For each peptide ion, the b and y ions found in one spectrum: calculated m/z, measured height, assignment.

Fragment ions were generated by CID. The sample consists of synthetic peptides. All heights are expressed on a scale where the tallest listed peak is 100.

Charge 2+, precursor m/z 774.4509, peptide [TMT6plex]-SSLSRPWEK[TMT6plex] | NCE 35
317.202 13 b1
376.276 81 y1
394.729 2 y4(2+)
404.234 17 b2
429.256 3 b6(2+)
472.779 6 y5(2+)
505.318 16 y2
516.295 8 y6(2+)
517.318 16 b3
522.295 2 b7(2+)
572.837 13 y7(2+)
586.817 35 b8(2+)
604.350 19 b4
616.353 22 y8(2+)
691.398 10 y3
760.451 86 b5
788.450 100 y4
857.504 3 b6
944.552 8 y5
1031.583 11 y6
1043.583 8 b7
1144.668 17 y7
1172.626 65 b8
1231.700 13 y8

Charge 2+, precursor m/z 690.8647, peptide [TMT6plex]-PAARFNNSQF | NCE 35
294.145 1 y2
386.737 1 b5(2+)
398.260 1 b2
443.758 4 b6(2+)
456.720 2 y7(2+)
469.297 5 b3
492.238 3 y8(2+)
495.220 1 y4
500.780 10 b7(2+)
527.757 6 y9(2+)
544.296 12 b8(2+)
608.325 100 b9(2+)
609.263 25 y5
625.398 5 b4
756.331 4 y6
772.467 2 b5
886.510 3 b6
912.432 2 y7
983.469 5 y8
1000.553 4 b7
1087.585 4 b8

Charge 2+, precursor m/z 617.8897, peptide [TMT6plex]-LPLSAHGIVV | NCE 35
343.254 3 b1
424.763 13 b6(2+)
453.274 82 b7(2+)
509.816 98 b8(2+)
524.319 3 y5
553.391 1 b3
559.350 100 b9(2+)
595.356 3 y6
640.423 2 b4
711.460 10 b5
848.519 5 b6
892.525 3 y9

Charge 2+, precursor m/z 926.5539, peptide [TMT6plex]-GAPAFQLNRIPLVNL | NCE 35
287.192 4 b1
358.229 17 b2
526.319 8 b4
555.350 16 y5
592.841 25 b9(2+)
649.383 17 b10(2+)
668.434 3 y6
673.387 8 b5
697.909 9 b11(2+)
754.451 42 b12(2+)
801.446 12 b6
803.985 86 b13(2+)
824.535 5 y7
861.007 100 b14(2+)
914.530 5 b7
938.578 6 y8
1028.573 5 b8
1051.662 8 y9
1179.721 7 y10
1184.674 11 b9
1297.758 36 b10
1326.789 7 y11
1397.826 2 y12
1494.879 56 y13
1507.895 3 b12
1565.916 6 y14
1606.963 4 b13

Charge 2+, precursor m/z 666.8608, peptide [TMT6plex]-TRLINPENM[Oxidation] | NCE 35
280.096 7 y2
409.139 7 y3
414.269 11 b5(2+)
462.795 4 b6(2+)
487.319 4 b2
501.755 14 y8(2+)
506.192 32 y4
527.316 43 b7(2+)
584.338 100 b8(2+)
600.403 11 b3
620.234 14 y5
713.487 18 b4
827.530 54 b5
1002.504 4 y8
1053.625 18 b7
1167.668 7 b8

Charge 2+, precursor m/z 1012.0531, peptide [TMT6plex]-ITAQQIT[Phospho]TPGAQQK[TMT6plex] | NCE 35
343.254 4 b1
376.276 32 y1
444.302 4 b2
504.334 8 y2
515.339 12 b3
570.287 4 y8(2+)
626.829 1 y9(2+)
632.393 7 y3
643.398 16 b4
690.858 3 y10(2+)
703.430 9 y4
754.887 6 y11(2+)
760.451 11 y5
771.456 22 b5
790.406 1 y12(2+)
840.930 9 y13(2+)
857.504 100 y6
884.540 45 b6
958.552 95 y7
1065.554 2 b7
1139.566 8 y8
1166.602 1 b8
1252.650 2 y9
1263.655 2 b9
1320.676 3 b10
1380.709 2 y10
1391.713 5 b11
1519.772 4 b12
1579.804 3 y12
1647.830 7 b13
1680.852 3 y13

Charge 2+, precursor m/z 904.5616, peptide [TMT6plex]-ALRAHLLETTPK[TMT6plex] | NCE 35
301.207 3 b1
376.276 16 y1
414.291 3 b2
473.328 100 y2
502.832 2 b7(2+)
567.353 5 b8(2+)
570.393 8 b3
574.376 10 y3
619.869 1 y9(2+)
641.430 4 b4
668.401 2 b10(2+)
675.424 30 y4
697.919 2 y10(2+)
716.927 4 b11(2+)
754.462 6 y11(2+)
778.489 7 b5
804.466 19 y5
891.573 8 b6
917.551 11 y6
1004.657 16 b7
1030.635 8 y7
1133.699 38 b8
1167.693 9 y8
1234.747 10 b9
1238.731 12 y9
1335.795 32 b10
1394.832 2 y10
1432.847 2 b11
1507.916 2 y11

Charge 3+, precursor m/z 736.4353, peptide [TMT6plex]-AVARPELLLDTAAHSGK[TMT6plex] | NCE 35
301.207 13 b1
329.198 11 y4(2+)
364.716 7 y5(2+)
376.276 27 y1
400.276 9 b2
427.258 2 b6(2+)
433.297 13 y2
450.759 9 y7(2+)
471.313 7 b3
483.800 2 b7(2+)
508.272 2 y8(2+)
520.329 31 y3
540.342 4 b8(2+)
564.814 4 y9(2+)
596.884 11 b9(2+)
621.356 4 y10(2+)
627.414 4 b4
654.398 80 b10(2+)
657.388 33 y4
677.898 4 y11(2+)
704.922 100 b11(2+)
724.467 33 b5
728.425 20 y5
740.440 7 b12(2+)
742.420 2 y12(2+)
775.959 44 b13(2+)
790.946 4 y13(2+)
799.462 2 y6
844.488 22 b14(2+)
868.996 13 y14(2+)
888.004 18 b15(2+)
900.510 27 y7
916.515 9 b16(2+)
954.049 4 y16(2+)
1015.537 7 y8
1128.621 7 y9
1241.705 4 y10
1307.788 13 b10
1550.910 4 b13

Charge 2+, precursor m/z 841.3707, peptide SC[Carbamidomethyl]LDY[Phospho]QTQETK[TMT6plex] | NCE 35
248.070 6 b2
361.154 8 b3
376.276 83 y1
418.240 3 y5(2+)
476.181 14 b4
477.323 99 y2
482.269 4 y6(2+)
603.784 6 y7(2+)
606.366 100 y3
661.297 11 y8(2+)
717.839 58 y9(2+)
719.211 30 b5
734.425 75 y4
835.472 24 y5
847.269 5 b6
948.317 35 b7
963.531 58 y6
1076.375 24 b8
1205.418 46 b9
1206.561 52 y7
1306.466 29 b10
1321.587 33 y8
1434.672 9 y9

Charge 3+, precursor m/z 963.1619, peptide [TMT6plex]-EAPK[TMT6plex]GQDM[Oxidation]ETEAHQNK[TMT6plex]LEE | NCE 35
359.213 2 b1
430.250 2 b2
592.837 29 b7(2+)
714.370 2 y10(2+)
747.445 2 y4
845.922 10 b11(2+)
852.409 5 y12(2+)
861.488 7 y5
881.440 7 b12(2+)
884.561 100 b4
989.547 5 y6
1126.605 7 y7
1184.668 7 b7
1197.642 10 y8
1229.618 5 y17(2+)
1265.136 5 y18(2+)
1326.685 5 y9